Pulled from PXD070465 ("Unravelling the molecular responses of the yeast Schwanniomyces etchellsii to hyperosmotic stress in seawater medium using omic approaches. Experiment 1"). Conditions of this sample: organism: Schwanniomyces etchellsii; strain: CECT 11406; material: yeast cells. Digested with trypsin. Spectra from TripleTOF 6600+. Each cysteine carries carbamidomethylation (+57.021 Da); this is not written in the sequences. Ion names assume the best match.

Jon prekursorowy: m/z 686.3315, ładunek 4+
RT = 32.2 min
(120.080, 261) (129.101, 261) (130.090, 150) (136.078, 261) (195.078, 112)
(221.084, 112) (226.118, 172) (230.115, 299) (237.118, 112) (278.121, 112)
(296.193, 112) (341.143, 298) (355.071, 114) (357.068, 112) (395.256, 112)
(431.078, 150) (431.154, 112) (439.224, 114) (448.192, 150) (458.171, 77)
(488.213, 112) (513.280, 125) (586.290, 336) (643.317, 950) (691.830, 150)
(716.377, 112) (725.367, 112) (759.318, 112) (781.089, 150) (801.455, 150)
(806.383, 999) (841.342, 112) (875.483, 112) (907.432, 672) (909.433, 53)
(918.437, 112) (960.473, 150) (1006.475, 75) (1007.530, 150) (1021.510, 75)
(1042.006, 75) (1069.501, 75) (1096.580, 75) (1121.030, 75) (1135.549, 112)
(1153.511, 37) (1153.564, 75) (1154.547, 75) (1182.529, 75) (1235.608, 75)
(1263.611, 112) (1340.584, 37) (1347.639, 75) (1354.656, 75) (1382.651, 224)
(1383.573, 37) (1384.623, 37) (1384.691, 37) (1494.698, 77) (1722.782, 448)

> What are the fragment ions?
m/z 439.224: y3 +YTR
m/z 586.290: y4 +F
m/z 643.317: y5 +G
m/z 806.383: y6 +Y
m/z 907.432: y7 +T
m/z 1135.549: y9 +DL
m/z 1263.611: y10 +Q
m/z 230.115: b2 +TQ
m/z 1235.608: b10
m/z 1382.651: b11 +F
m/z 691.830: b11++
m/z 1722.782: b14 +PQD
m/z 918.437: b15++ +L
m/z 909.433: b15-H2O++
m/z 1042.006: b17-NH3++
m/z 1354.656: a11
m/z 226.118: int. PQ
m/z 341.143: int. PQD
m/z 488.213: int. FPQD
m/z 120.080: imm F
m/z 136.078: imm Y

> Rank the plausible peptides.
  TQFFDKHLSMFPQDLTYGFYTR	0.99

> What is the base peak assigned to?
What appears at m/z 806.383 is y6, namely the last 6 residues (YGFYTR), charge 1+.